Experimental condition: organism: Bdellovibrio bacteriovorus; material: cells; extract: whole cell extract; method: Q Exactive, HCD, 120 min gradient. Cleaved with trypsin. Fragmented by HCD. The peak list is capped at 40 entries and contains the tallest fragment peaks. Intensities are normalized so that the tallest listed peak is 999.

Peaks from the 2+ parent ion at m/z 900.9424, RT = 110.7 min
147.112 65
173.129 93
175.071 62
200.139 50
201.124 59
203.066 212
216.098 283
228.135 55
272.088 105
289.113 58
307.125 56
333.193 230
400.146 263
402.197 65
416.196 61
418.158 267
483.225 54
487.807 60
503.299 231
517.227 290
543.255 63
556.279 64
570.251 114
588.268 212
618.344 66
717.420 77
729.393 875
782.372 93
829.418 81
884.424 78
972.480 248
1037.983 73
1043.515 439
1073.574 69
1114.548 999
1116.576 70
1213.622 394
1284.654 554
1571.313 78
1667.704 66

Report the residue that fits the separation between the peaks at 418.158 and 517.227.
Peak-to-peak difference 99.069; matches valine (V), residue mass 99.068.

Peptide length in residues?
The peptide is 17 residues long.

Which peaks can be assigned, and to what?
y1 (147.112); a2 (175.071); int(QV-CO) (200.139); b2 (203.066); int(SQ) (216.098); int(QV) (228.135); b3-H2O (272.088); y2 (333.193); b4-H2O (400.146); int(SSQV) (402.197); b4 (418.158); y4 (503.299); b5 (517.227); b6-H2O (570.251); b6 (588.268); y6 (729.393); y8 (972.480); y9 (1043.515); y10 (1114.548); y11 (1213.622); y12 (1284.654)

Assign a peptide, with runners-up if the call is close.
DSSQVAVAANEPEGLWK
Conf.: confident, 99%
Lower-ranked matches: nothing close

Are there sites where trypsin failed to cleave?
No missed cleavages.

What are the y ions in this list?
y1, y2, y4, y6, y8, y9, y10, y11 and y12.

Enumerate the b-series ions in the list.
b2, b4, b5 and b6.

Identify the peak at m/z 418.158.
The peak at m/z 418.158 is the ion b4, which here means the first 4 residues (DSSQ), charge 1+.